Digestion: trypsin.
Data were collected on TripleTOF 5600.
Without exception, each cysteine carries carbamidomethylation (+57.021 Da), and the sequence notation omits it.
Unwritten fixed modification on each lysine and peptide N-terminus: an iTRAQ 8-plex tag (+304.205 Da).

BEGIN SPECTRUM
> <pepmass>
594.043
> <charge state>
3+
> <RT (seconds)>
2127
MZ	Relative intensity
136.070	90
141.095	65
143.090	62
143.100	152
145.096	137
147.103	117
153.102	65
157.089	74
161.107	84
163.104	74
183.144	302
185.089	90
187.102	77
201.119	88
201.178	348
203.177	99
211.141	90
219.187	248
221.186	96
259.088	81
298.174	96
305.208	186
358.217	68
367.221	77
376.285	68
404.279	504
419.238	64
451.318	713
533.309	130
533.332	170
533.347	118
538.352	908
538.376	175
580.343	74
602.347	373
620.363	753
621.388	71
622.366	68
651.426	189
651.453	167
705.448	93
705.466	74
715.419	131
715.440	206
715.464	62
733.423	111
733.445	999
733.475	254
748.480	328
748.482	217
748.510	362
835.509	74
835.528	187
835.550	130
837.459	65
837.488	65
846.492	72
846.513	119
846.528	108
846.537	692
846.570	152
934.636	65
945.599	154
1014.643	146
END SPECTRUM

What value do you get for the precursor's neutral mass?
The expression (m/z − 1.00728) × 3 evaluates to 1779.107 Da.

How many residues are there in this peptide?
11 residues in total.

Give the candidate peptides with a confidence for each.
VESLLVSPISK - 99%

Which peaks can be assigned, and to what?
- a(1), 376.29
- b(1), 404.28
- y(1), 451.32
- b(2), 533.33
- y(2), 538.35
- b(3)-H2O, 602.35
- b(3), 620.36
- y(3), 651.43
- a(4), 705.45
- b(4)-H2O, 715.42
- b(4), 733.45
- y(4), 748.48
- y(5), 835.53
- b(5), 846.53
- b(6), 945.60

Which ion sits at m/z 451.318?
Assignment for m/z 451.318: y(1), i.e. the last residue (K), charge 1+.

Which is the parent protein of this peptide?
RNA helicase (Ahy_B07g086463, A0A444YA51), residues 380 to 390 (other genes whose proteins hold it: 3).